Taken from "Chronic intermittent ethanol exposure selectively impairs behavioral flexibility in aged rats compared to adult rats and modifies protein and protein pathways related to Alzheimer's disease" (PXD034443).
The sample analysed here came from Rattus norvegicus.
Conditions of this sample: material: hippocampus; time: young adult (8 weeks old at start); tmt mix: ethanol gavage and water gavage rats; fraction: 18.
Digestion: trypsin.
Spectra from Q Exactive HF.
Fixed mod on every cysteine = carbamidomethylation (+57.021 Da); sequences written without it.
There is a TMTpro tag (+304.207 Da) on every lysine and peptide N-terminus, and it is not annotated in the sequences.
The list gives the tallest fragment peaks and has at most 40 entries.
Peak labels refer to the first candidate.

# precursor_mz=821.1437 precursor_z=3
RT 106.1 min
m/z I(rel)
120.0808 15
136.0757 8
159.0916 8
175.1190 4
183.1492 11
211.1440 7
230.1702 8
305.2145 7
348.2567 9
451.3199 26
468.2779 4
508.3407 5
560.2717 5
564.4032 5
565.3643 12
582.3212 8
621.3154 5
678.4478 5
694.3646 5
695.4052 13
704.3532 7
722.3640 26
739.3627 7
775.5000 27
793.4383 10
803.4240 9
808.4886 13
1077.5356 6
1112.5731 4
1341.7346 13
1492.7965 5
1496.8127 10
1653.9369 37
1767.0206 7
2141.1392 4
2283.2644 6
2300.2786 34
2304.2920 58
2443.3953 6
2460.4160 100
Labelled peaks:
451.32 → y1
1653.94 → y12
1767.02 → y13
468.28 → b1
582.32 → b2
695.41 → b3
808.49 → b4
1341.73 → b9
136.08 → imm Y
305.21 → tag ion
Rank 1: YNIIPVLSDILQESVK, carrying a sodium ion in place of a proton (+21.982 Da) at an undetermined site
How sure: weak
Not ruled out: none
Neutral mass: 2460.409 Da